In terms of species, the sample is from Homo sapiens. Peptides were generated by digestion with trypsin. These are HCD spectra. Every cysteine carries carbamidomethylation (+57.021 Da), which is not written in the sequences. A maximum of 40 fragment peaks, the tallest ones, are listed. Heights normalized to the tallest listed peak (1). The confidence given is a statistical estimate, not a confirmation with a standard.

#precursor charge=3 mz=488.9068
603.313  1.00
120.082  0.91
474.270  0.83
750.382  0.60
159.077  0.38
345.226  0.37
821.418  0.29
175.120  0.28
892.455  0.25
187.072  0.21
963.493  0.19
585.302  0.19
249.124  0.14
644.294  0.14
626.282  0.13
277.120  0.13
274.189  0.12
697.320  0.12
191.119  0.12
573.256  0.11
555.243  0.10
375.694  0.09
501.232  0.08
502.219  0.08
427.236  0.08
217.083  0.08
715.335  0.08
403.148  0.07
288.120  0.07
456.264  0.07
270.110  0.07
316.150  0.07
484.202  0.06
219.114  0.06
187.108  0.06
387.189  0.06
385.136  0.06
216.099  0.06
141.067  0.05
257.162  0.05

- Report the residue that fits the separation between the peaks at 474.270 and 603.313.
  Gap of 129.043 observed, consistent with residue mass 129.043 for glutamate (E).

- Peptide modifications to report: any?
  Yes - deamidation on N4.

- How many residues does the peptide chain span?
  Peptide length = 14 residues.

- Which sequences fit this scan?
  - DATN(deam)VAAAFEEAVR	99%

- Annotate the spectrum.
  120.082 [immonium F], 159.077 [a2], 175.120 [y1], 187.072 [b2], 191.119 [internal AF-CO], 217.083 [internal TN(deam)], 219.114 [internal AF], 249.124 [internal FE-CO], 257.162 [y2-NH3], 270.110 [b3-H2O], 274.189 [y2], 277.120 [internal FE], 288.120 [b3], 316.150 [internal TN(deam)V], 345.226 [y3], 375.694 [y6++], 385.136 [b4-H2O], 387.189 [internal ATN(deam)V], 403.148 [b4], 456.264 [y4-H2O], 474.270 [y4], 484.202 [b5-H2O], 502.219 [b5], 555.243 [b6-H2O], 573.256 [b6], 585.302 [y5-H2O], 603.313 [y5], 626.282 [b7-H2O], 644.294 [b7], 697.320 [b8-H2O], 715.335 [b8], 750.382 [y6], 821.418 [y7], 892.455 [y8], 963.493 [y9]

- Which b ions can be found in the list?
  b2, b3, b4, b5, b6, b7 and b8.